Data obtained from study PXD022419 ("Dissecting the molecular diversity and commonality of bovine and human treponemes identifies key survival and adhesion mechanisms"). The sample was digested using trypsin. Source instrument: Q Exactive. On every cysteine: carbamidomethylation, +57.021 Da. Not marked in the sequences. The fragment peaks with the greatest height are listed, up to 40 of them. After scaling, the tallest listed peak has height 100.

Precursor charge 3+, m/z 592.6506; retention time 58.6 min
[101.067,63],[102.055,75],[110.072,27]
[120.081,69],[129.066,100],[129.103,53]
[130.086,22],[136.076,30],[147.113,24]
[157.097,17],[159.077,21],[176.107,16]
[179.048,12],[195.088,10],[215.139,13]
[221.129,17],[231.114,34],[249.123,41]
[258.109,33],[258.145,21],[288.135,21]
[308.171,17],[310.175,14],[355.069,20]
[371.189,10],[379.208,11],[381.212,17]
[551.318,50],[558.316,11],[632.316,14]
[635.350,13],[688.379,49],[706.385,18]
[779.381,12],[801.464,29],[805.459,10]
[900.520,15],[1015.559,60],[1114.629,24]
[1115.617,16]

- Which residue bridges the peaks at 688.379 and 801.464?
  It works out to 113.085, which fits leucine or isoleucine (L/I) (residue mass 113.084).

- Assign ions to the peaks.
  147.11 is y1+ +K; 310.18 is y2+ +Y; 381.21 is y3+ +A; 551.32 is y5+ +GI; 688.38 is y6+ +H; 801.46 is y7+ +L; 1015.56 is y9+ +DV; 1114.63 is y10+ +V; 129.07 is b2+ +GA; 258.11 is b3+ +E; 129.10 is y1-H2O+; 130.09 is y1-NH3+; 157.10 is GV internal; 159.08 is TG internal; 195.09 is HG internal; 221.13 is FT-CO internal; 231.11 is FT-H2O internal; 249.12 is FT internal; 258.15 is TGV internal; 308.17 is LHG internal; 379.21 is HGIA internal; 102.06 is immonium E; 110.07 is immonium H; 120.08 is immonium F; 136.08 is immonium Y

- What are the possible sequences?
  * GAEFTGVVDVLHGIAYK (very strong)

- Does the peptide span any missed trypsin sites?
  Missed cleavages: none.

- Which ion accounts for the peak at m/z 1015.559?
  Identity of m/z 1015.559: y9+ - the last 9 residues (DVLHGIAYK), charge 1+.

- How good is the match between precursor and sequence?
  Calculated m/z: 592.6491; error: +2.6 ppm.

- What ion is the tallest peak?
  You are looking at b2+ at m/z 129.066, which corresponds to the first 2 residues (GA), charge 1+.